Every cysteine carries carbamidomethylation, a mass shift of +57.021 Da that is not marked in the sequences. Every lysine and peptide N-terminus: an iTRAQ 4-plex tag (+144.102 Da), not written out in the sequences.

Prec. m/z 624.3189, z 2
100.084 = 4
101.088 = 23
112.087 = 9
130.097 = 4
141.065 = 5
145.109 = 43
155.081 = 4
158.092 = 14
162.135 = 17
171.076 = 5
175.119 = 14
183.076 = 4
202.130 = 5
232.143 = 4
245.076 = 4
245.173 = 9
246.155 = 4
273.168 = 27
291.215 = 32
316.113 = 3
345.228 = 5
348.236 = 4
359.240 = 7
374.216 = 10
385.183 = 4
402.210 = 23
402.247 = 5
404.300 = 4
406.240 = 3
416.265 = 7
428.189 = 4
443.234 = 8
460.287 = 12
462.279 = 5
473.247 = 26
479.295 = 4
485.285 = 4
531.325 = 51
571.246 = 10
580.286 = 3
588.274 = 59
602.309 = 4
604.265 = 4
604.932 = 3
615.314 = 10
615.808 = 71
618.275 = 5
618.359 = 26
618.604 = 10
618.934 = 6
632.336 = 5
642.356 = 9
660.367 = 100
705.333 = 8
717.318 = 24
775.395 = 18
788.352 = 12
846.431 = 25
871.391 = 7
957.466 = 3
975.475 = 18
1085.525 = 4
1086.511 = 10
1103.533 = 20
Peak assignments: 175.119 = y1, 246.155 = y2, 359.240 = y3, 460.287 = y4, 531.325 = y5, 660.367 = y6, 775.395 = y7, 846.431 = y8, 975.475 = y9, 273.168 = b1, 402.210 = b2, 473.247 = b3, 588.274 = b4, 717.318 = b5, 788.352 = b6, 158.092 = y1-NH3, 642.356 = y6-H2O, 957.466 = y9-H2O, 385.183 = b2-NH3, 571.246 = b4-NH3, 871.391 = b7-H2O, 245.173 = a1, 374.216 = a2, 615.314 = precursor-H2O++, 615.808 = precursor-NH3++, 245.076 = internal-DE, 316.113 = internal-EAD, 112.087 = imm. R-NH3, 145.109 = intact tag
Best hit: QEADEATLAR (99%)
Elemental formula: C48[13C]3H86N15[15N]O20
Calculated mass: 1246.6275 Da
Error: -3.4 ppm
Intensity explained: 70%
Cleavages seen: 9 of 9
Species: Homo sapiens
Observed mass: 1246.623 Da
Residues whose order the peaks leave open: none

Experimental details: In terms of species, the sample is from Homo sapiens. Pooled tissue disrupted in liquid nitrogen, lysed in 0.5% SDS/100 mM TEAB, BCA assay; serum pooled and depleted with MARS-14 column; iTRAQ labelling; LC-MS/MS on LTQ Orbitrap. The proteins were cleaved with trypsin. Data were collected with HCD fragmentation on LTQ Orbitrap.